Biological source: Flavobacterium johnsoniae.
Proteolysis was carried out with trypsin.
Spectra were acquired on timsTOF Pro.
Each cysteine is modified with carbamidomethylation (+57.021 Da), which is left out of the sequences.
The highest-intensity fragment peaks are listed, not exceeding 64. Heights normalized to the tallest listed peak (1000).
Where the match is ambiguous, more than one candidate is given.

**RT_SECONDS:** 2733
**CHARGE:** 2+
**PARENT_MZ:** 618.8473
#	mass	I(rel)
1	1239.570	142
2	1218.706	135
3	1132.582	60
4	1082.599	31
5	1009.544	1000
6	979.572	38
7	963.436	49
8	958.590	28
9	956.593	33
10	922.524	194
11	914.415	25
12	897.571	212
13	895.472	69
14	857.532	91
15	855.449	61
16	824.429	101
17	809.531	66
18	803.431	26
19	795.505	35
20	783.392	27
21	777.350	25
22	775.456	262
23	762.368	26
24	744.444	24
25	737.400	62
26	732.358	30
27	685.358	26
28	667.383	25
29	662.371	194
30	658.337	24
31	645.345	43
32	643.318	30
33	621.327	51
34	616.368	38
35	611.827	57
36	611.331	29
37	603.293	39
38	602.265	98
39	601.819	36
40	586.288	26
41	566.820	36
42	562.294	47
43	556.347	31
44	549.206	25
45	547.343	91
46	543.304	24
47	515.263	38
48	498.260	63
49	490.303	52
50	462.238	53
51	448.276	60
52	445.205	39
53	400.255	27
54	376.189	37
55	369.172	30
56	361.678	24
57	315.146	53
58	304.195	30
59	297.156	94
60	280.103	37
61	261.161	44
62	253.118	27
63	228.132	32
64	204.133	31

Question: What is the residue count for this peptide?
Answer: It contains 11 residues.

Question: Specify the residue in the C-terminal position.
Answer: K, lysine.

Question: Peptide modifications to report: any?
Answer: Nope.

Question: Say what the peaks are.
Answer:
  228.132 b2
  261.161 FL internal
  297.156 b3-H2O
  376.189 FLD internal
  445.205 b4-NH3
  448.276 y4
  462.238 b4
  547.343 y5
  645.345 y6-NH3
  662.371 y6
  775.456 y7
  922.524 y8
  1009.544 y9

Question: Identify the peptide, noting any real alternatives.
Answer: NISFLDVSTLK, confident, 99%

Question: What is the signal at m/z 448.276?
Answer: That peak, m/z 448.276, is y4: the last 4 residues (STLK), charge 1+.

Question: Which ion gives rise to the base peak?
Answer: At m/z 1009.544: y9, corresponding to the last 9 residues (SFLDVSTLK), charge 1+.

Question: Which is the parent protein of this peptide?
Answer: DUF3822 family protein (SAMN05444388_11418, A0A1M5UJ77), residues 243 to 253.